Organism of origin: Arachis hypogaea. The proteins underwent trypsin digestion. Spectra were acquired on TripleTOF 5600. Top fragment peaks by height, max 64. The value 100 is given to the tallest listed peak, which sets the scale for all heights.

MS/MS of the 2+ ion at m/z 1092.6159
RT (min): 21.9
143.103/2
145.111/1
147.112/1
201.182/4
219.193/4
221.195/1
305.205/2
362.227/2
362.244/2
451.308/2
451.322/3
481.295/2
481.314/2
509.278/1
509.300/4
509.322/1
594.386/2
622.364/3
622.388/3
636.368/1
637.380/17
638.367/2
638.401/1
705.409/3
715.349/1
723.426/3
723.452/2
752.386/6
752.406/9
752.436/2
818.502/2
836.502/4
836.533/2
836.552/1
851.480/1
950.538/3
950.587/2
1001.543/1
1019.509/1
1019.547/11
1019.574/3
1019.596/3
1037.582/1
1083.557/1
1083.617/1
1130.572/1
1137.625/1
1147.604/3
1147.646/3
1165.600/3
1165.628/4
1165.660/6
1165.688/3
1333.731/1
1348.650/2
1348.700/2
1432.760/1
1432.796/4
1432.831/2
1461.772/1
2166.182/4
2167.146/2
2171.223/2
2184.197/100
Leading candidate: (itraq8)-GFLTINSQPAVN(deam)GEK(itraq8) (secure)
Chemical formula: C83[13C]14H158N24[15N]2O30 | Precursor mass error: +5.7 ppm | Share of listed intensity explained: 64% | Bonds covered: 11 of 14 | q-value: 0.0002 | Protein match: Methylenetetrahydrofolate reductase (Ahy_A01g003736, A0A445ETR1) | Observed mass: 2183.217 Da | Stretches of unproven order: N6-S7, P9-A10, G13-E14
Peak identities: b1 (362.23), y1 (451.32), a2 (481.31), b2 (509.30), a3 (594.39), b3 (622.39), y3 (637.38), b4 (723.43), y4 (752.41), b5-H2O (818.50), b5 (836.53), y5 (851.48), y7-H2O (1001.54), y7 (1019.57), b7 (1037.58), p-H2O++ (1083.62), y8 (1147.65), b8 (1165.66), b10 (1333.73), y10 (1348.70), b11 (1432.80), y11 (1461.77), p (2184.20)